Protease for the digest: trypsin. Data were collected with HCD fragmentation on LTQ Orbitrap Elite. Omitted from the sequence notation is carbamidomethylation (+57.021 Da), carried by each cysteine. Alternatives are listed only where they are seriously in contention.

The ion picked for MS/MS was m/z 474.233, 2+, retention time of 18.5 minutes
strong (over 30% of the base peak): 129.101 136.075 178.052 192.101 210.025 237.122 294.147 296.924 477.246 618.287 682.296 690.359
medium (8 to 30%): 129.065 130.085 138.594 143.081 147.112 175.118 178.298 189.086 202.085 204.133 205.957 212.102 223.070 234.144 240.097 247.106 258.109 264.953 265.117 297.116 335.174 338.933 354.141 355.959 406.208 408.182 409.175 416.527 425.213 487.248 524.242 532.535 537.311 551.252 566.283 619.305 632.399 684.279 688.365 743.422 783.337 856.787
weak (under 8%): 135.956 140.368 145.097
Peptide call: EQGGVAAMGK
Assignment confidence: 0.99
PTMs: none; Calculated mass: 946.4542 Da; Intensity explained: 27%; Precursor neutral mass: 946.451 Da
Ion assignments: 129.101: y(1)-H2O, 130.085: y(1)-NH3, 147.112: y(1), 204.133: y(2), 240.097: b(2)-H2O, 258.109: b(2), 297.116: b(3)-H2O, 335.174: y(3), 354.141: b(4)-H2O, 406.208: y(4), 477.246: y(5), 524.242: b(6)-H2O, 690.359: y(8), 783.337: b(9)-H2O